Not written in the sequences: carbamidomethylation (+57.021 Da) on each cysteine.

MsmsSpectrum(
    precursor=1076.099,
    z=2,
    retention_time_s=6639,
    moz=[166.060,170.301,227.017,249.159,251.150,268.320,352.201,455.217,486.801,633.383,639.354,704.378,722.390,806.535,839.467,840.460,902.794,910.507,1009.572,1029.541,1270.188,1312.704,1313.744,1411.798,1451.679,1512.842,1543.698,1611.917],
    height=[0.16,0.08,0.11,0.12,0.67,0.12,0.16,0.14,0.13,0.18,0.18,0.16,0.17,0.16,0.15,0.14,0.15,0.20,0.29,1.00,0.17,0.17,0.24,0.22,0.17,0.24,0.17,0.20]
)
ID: IHTSTVTVAVIPEVEVSEIK - 99%
Mods: none
Molecular formula: C96H163N23O32
Bond coverage: 10 of 19
Residues the ladder does not order: I1-H2, S4-T5, P12-V14, E15-K20
Ion assignments:
251.15 → b2+
352.20 → b3+
455.22 → int(PEVE)
639.35 → b6+
704.38 → y6+
722.39 → b7-H2O+
839.47 → b8+
910.51 → b9+
1009.57 → b10+
1029.54 → y9+
1411.80 → y13+
1512.84 → y14+
1611.92 → y15+

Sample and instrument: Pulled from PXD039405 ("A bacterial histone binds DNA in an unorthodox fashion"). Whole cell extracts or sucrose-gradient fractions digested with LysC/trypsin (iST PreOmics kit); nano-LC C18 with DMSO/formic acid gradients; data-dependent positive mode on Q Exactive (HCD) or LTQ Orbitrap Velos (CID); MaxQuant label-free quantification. Sample details: organism: Bdellovibrio bacteriovorus; material: cells; extract: whole cell extract; method: Q Exactive, HCD, 120 min gradient. Protease: trypsin. MS2 fragmentation method: HCD.